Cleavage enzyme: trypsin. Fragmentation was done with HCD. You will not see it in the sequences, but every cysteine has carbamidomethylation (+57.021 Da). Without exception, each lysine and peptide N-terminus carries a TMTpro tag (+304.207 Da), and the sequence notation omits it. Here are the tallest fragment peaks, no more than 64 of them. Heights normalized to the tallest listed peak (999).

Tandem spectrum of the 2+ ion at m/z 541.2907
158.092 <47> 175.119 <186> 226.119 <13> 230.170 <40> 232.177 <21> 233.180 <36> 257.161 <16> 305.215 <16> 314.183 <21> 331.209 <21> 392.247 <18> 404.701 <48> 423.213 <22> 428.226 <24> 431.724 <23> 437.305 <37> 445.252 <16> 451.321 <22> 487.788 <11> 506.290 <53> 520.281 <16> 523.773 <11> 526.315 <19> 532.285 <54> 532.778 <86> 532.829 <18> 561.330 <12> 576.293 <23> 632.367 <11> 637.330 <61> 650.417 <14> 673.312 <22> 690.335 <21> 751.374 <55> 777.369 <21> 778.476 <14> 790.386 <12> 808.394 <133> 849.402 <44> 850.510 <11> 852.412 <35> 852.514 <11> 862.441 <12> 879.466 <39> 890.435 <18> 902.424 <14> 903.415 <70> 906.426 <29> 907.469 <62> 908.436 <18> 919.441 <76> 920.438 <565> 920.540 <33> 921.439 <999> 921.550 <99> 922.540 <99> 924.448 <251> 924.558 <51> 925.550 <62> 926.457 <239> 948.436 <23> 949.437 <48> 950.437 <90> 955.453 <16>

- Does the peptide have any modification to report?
  The answer is no.

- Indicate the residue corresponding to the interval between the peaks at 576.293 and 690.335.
  The step is 114.042; asparagine (N) has residue mass 114.043 and matches it.

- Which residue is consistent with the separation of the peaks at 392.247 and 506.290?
  Gap: 114.043 | Match: asparagine (N) | Residue mass: 114.043

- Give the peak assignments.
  [(175.119, "y1"), (331.209, "y3"), (445.252, "y4"), (576.293, "y5"), (690.335, "y6"), (392.247, "b1"), (506.290, "b2"), (637.330, "b3"), (751.374, "b4"), (808.394, "b5"), (907.469, "b6"), (158.092, "y1-17"), (257.161, "y2-17"), (314.183, "y3-17"), (428.226, "y4-17"), (673.312, "y6-17"), (790.386, "b5-18"), (890.435, "b6-17"), (879.466, "a6"), (532.285, "parent-18^2"), (532.778, "parent-17^2"), (305.215, "cleaved tag")]

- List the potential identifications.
  SNMNGVR
Confidence: 99%